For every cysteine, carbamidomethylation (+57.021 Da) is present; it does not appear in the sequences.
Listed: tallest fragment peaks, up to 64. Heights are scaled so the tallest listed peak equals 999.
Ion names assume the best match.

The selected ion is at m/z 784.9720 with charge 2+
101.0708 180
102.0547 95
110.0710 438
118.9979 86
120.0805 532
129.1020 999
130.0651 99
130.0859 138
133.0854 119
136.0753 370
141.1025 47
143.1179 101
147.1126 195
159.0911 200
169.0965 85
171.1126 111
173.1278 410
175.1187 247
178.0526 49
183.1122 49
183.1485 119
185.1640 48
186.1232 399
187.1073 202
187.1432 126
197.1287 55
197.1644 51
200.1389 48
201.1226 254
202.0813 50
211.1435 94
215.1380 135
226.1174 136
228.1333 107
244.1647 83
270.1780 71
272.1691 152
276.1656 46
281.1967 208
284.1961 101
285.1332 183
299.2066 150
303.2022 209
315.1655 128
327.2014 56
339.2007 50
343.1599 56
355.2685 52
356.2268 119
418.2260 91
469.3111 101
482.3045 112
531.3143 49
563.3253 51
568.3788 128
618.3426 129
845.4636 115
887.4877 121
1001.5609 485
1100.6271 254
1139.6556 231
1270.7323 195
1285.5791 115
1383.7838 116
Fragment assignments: 129.1020 is y1-H2O+, 130.0859 is y1-NH3+, 147.1126 is y1+, 169.0965 is b2-NH3+, 186.1232 is b2+, 270.1780 is int(GLV), 281.1967 is b3-H2O+, 284.1961 is int(LGL), 299.2066 is b3+, 303.2022 is y3+, 315.1655 is int(NLS), 327.2014 is int(VNL), 339.2007 is b4-NH3+, 356.2268 is b4+, 418.2260 is y4+, 469.3111 is b5+, 531.3143 is y5+, 568.3788 is b6+, 618.3426 is y6+, 845.4636 is y8+, 1001.5609 is y10+, 1100.6271 is y11+, 1270.7323 is y13+
What it could be:
  GKLGLVGVNLSLDGVK (confident)
PTMs: none; Calculated monoisotopic mass: 1567.9297 Da; Precursor mass error: -0.2 ppm; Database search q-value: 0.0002; From protein: ATP-citrate synthase (Acly, Q91V92); Organism: Mus musculus; Observed mass: 1567.929 Da; Order taken from the database: G1-K2, G7-V8, N9-L10, G14-V15

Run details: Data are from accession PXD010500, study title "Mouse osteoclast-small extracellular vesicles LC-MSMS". Sampled organism(s): Mus musculus. Recorded for this sample: strain: RAW264.7; material: small extracellular vesicles from maturing osteoclasts; treatment: RANKL 100 ng/mL and M-CSF 10 ng/mL; medium: alpha-MEM with 10% FBS; extract: 100,000 g pellet, tryptic digest. enzyme=trypsin. Spectra from Q Exactive.